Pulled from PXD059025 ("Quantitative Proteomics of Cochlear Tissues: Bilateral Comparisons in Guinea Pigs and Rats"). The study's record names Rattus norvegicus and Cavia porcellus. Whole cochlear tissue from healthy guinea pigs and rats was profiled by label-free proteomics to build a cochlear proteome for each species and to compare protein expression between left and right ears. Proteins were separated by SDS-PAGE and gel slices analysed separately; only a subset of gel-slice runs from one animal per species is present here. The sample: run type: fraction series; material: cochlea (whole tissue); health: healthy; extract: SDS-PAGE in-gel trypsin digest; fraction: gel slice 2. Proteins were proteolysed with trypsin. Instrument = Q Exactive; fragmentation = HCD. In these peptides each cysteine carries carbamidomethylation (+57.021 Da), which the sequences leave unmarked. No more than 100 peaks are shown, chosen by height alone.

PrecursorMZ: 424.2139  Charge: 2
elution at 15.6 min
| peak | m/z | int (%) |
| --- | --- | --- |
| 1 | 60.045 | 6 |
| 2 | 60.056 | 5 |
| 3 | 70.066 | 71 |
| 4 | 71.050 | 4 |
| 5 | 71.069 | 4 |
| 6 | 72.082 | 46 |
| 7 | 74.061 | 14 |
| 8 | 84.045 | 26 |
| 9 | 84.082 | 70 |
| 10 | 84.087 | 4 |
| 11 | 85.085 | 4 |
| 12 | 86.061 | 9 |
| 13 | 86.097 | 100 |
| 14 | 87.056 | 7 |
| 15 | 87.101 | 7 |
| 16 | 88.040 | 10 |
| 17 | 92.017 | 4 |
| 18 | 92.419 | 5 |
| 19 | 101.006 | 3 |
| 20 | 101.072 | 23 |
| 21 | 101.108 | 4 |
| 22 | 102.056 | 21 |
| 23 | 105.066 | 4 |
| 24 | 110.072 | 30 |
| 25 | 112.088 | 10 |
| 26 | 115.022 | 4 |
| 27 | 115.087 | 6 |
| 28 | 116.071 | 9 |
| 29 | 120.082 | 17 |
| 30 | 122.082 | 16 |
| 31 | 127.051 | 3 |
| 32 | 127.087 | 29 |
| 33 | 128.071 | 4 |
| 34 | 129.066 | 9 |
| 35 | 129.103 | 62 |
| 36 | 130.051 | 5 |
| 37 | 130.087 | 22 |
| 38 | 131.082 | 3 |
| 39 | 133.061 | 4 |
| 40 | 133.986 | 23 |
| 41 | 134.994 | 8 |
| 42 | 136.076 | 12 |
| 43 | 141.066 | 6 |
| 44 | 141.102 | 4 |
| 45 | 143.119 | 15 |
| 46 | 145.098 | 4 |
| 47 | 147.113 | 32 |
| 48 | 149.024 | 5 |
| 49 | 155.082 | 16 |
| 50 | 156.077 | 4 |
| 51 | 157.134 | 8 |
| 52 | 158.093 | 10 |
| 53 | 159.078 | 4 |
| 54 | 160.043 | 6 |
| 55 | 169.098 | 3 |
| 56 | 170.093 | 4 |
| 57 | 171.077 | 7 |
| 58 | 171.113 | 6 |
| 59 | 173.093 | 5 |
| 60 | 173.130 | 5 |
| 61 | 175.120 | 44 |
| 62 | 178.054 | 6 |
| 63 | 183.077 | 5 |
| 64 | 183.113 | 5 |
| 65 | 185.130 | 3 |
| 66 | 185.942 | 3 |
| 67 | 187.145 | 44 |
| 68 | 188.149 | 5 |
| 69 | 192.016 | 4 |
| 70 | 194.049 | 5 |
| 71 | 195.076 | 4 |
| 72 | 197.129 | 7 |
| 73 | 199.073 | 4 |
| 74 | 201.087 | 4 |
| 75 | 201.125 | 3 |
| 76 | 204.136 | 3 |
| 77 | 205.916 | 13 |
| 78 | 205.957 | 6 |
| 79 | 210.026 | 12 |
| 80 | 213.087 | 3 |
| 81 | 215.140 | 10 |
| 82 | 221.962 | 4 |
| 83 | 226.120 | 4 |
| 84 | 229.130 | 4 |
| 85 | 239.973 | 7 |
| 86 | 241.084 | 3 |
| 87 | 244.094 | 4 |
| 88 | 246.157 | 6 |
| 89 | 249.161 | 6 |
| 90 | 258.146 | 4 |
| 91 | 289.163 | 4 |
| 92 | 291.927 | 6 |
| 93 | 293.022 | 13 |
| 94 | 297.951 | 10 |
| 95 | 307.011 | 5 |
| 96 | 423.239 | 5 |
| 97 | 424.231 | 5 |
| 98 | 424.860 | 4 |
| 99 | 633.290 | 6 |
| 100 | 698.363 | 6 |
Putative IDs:
1) TLEEEAR (medium)
Peak assignments:
mz,ion
175.120,y1
246.157,y2
633.290,y5
215.140,b2
158.093,y1-NH3
229.130,y2-NH3
197.129,b2-H2O
74.061,a1
187.145,a2
84.045,imm(E-H2O)
86.097,imm(L/I)
102.056,imm(E)
112.088,imm(R-NH3)
87.101,imm(L/I) M+1
188.149,a2 M+1